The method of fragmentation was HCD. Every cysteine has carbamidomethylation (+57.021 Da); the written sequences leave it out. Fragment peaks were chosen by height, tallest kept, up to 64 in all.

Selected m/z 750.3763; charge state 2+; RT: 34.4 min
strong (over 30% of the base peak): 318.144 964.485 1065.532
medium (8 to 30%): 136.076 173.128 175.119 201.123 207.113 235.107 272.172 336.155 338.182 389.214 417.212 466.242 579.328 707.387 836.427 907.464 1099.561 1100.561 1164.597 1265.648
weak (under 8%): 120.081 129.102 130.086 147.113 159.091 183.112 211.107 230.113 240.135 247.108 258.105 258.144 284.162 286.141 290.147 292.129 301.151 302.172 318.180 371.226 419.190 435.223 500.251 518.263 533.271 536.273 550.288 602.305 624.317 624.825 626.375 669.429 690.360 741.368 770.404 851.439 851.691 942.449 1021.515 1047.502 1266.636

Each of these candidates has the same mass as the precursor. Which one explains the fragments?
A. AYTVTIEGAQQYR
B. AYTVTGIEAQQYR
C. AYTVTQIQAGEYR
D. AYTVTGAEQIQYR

D; AYTVTGAEQIQYR.

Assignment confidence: near certain, 99%
Annotated peaks: 1065.532 (y9), 964.485 (y8), 318.144 (b3-H2O), 336.155 (b3), 235.107 (b2), 836.427 (y6), 1164.597 (y10), 207.113 (a2), 707.387 (y5), 136.076 (Y immonium), 417.212 (b4-H2O), 907.464 (y7), 579.328 (y4), 466.242 (y3), 1265.648 (y11), 173.128 (internal TV-CO), 338.182 (y2), 175.119 (y1), 201.123 (internal TV), 518.263 (b5-H2O), 533.271 (y9^2+), 624.825 (y11-H2O^2+ isotope), 624.317 (y11-H2O^2+), 302.172 (internal TVT), 536.273 (b5), 741.368 (precursor-H2O^2+), 690.360 (y5-NH3), 240.135 (internal VTG-H2O), 284.162 (internal TVT-H2O), 230.113 (internal TGA), 183.112 (internal TV-H2O), 258.144 (internal VTG), 435.223 (b4), 292.129 (internal QY)